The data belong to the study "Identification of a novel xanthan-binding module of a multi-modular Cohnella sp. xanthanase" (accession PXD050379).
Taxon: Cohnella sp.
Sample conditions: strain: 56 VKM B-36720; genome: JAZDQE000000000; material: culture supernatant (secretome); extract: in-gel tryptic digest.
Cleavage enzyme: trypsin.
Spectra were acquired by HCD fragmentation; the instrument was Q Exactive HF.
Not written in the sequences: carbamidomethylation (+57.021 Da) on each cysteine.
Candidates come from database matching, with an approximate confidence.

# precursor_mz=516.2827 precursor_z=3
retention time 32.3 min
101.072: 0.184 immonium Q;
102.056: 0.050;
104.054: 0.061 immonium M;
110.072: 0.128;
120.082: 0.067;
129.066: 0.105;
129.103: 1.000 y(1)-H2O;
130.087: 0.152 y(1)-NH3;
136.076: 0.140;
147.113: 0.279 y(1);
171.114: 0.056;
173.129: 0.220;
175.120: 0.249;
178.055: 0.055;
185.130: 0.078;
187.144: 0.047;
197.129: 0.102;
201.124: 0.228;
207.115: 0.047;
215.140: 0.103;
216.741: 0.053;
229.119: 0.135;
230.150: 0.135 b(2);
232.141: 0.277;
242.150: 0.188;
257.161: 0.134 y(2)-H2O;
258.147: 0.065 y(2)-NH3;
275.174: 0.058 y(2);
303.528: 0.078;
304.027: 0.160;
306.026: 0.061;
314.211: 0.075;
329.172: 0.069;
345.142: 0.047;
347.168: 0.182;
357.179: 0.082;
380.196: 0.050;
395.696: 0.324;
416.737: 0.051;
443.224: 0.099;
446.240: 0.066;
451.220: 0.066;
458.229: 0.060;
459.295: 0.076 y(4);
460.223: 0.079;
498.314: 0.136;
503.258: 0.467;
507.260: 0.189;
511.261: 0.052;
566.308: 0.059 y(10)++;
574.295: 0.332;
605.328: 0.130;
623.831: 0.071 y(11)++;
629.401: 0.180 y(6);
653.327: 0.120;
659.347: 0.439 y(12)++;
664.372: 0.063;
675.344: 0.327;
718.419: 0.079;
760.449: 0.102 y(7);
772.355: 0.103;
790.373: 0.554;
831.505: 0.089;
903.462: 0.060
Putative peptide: TKADQDKMGIALQK
Conf.: near certain
Formula: C65H115N19O22S; Error: +5.0 ppm; Matched intensity: 31%; Cleavages seen: 8 of 13; Order not shown by the fragments: T1-K2, Q5-K7, G9-I10, A11-L12